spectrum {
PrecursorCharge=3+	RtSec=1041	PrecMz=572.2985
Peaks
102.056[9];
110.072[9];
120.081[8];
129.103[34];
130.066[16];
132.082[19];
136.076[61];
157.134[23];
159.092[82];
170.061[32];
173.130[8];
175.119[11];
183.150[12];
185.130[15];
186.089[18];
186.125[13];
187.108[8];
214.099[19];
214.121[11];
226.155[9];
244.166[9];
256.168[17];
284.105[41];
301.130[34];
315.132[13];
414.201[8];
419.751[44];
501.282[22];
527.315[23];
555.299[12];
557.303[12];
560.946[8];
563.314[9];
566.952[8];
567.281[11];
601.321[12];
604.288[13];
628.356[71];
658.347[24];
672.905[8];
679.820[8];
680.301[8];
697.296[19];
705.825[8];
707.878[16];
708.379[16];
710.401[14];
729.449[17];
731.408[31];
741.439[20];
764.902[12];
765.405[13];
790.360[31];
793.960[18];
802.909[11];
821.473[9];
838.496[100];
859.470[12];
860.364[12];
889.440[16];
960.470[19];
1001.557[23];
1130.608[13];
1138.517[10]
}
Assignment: WNVNAEYPITSHRK (prob. 0.99)
Mass error: +8.7 ppm
Bond coverage: 10 of 13
Organism: Acididesulfobacillus acetoxydans
Measured neutral mass: 1713.874 Da
Order not shown by the fragments: S11-K14
Fragment annotation: y4+ (527.315); y5+ +T (628.356); y6+ +I (741.439); y7+ +P (838.496); y7++ (419.751); y8+ +Y (1001.557); y8++ (501.282); y9+ +E (1130.608); y10++ +A (601.321); y11++ +N (658.347); y12++ +V (707.878); y13++ +N (764.902); b2+ +WN (301.130); y1-H2O+ (129.103); y7-NH3+ (821.473); b2-NH3+ (284.105); b6-NH3+ (697.296); b7-NH3+ (860.364); internal NA (186.089); internal NV-CO (186.125); internal NV (214.121); internal NAE (315.132); internal VNAE (414.201); immonium E (102.056); immonium H (110.072); immonium Y (136.076); immonium W (159.092); y12++ isotope (708.379); y13++ isotope (765.405)

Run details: The specimen is from Acididesulfobacillus acetoxydans. Sample details: strain: DSM 29876; material: cells; medium: anoxic basal medium with glycerol and yeast extract; time: mid-exponential phase; treatment: nitrate as electron acceptor (20 mM nitrate). The protein sample was treated with trypsin for digestion. Fragment spectra were generated by HCD and measured on Orbitrap Exploris 480.